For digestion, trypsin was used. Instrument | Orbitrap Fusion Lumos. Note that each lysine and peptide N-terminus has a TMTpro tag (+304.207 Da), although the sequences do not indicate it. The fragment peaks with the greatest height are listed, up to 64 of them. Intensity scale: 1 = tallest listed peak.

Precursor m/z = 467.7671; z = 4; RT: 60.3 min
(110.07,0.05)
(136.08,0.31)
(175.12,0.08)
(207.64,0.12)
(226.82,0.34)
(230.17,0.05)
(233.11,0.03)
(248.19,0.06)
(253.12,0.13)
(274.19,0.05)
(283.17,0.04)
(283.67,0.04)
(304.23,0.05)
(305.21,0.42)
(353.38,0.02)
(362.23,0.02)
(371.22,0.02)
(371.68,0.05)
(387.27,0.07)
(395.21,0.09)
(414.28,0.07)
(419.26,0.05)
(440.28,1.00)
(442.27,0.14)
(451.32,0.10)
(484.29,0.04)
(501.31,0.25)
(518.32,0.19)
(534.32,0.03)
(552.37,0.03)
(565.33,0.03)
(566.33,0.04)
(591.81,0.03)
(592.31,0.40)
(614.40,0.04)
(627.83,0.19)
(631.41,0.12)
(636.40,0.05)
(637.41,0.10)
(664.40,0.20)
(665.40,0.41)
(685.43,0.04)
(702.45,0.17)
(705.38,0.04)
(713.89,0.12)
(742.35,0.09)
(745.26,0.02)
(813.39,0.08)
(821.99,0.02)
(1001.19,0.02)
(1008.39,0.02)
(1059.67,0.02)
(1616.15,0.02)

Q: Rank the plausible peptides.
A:
#1 HPERFPDAINLVR 0.99

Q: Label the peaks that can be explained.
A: 175.12 [y1], 274.19 [y2], 387.27 [y3], 501.31 [y4], 614.40 [y5], 685.43 [y6], 713.89 [y12^2+], 442.27 [b1], 592.31 [b7^2+], 395.21 [b7^3+], 627.83 [b8^2+], 484.29 [y4-NH3], 705.38 [y12-NH3^2+], 414.28 [a1], 440.28 [INLV internal], 742.35 [PERFPD internal], 110.07 [H immonium], 305.21 [cleaved tag]

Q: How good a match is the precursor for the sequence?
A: m/z calculated: 467.7670. Resulting error: +0.2 ppm.

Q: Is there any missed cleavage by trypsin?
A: No cut occurred after R4, so the count is 1.